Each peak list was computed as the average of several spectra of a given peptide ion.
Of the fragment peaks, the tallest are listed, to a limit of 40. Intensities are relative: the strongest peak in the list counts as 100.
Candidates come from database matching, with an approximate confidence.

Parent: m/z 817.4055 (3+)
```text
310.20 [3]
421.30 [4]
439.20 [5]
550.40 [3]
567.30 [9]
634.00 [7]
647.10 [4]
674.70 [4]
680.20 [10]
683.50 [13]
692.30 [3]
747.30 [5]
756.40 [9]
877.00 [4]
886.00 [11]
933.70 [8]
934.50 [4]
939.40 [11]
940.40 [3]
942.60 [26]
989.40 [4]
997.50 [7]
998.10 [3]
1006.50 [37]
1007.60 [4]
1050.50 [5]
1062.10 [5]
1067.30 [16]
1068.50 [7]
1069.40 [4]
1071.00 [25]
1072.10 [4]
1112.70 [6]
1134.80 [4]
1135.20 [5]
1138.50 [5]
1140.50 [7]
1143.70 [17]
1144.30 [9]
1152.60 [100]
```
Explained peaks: 310.20 y2, 439.20 y3, 567.30 y4, 680.20 y5 or y17^3, 683.50 b13-H2O^2, 692.30 b13^2, 756.40 b14^2, 886.00 b16^2, 939.40 y7, 940.40 y7 13C, 942.60 b17^2, 997.50 b18-H2O^2, 1006.50 b18^2, 1050.50 y8-NH3, 1062.10 b19-H2O^2, 1067.30 y8, 1068.50 y8 13C, 1071.00 b19^2, 1112.70 y19^2, 1140.50 b10, 1143.70 b20-H2O^2, 1144.30 b20-NH3^2, 1152.60 b20^2
Assignment: ILGEEHYNLAGSVQQMLQEYK (confident, 99%)
Modifications: none | Molecular formula: C108H168N28O35S | Intensity explained: 82% | Protein match: ATP synthase subunit beta, mitochondrial (atp2, P22068) | Protein positions: 408-428 | Species: Schizosaccharomyces pombe

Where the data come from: This one is from Schizosaccharomyces pombe. How were the ions fragmented? By CID. Expect fragment mass errors of up to 0.5 m/z.